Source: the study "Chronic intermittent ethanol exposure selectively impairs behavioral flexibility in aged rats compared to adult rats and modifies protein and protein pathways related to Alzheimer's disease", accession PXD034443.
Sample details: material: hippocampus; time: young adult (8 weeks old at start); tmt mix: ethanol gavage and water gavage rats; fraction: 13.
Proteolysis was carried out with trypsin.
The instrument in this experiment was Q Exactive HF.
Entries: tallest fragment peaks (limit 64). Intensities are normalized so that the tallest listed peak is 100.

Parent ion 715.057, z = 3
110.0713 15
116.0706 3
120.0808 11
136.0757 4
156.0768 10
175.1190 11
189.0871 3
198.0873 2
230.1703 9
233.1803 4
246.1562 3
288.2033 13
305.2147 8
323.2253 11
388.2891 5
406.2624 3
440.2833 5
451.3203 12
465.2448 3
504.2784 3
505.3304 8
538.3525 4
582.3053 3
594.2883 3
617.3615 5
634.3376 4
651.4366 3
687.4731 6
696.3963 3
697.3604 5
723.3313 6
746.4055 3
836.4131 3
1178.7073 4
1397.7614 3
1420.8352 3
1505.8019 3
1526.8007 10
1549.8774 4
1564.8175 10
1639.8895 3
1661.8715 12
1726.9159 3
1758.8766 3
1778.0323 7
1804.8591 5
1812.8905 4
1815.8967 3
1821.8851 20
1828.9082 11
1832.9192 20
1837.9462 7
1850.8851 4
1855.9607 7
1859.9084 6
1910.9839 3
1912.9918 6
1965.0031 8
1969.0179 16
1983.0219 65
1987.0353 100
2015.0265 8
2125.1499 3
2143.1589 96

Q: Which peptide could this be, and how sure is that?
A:
  (+304.21)-C(+57.02)EELEK(+304.21)EISELR (prob. 0.99)

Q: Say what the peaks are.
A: 2143.1589 precursor+, 288.2033 y2+, 175.1190 y1+, 1526.8007 b7+, 305.2147 cleaved tag, 1855.9607 b10+, 1837.9462 b10-H2O+, 723.3313 b3+, 617.3615 y5+, 1178.7073 y7+, 1549.8774 y10+, 1420.8352 y9+, 836.4131 b4+, 1726.9159 b9+, 1639.8895 b8+, 1397.7614 b6+, 594.2883 b2+, 504.2784 y4+, 465.2448 b1+, 746.4055 y6+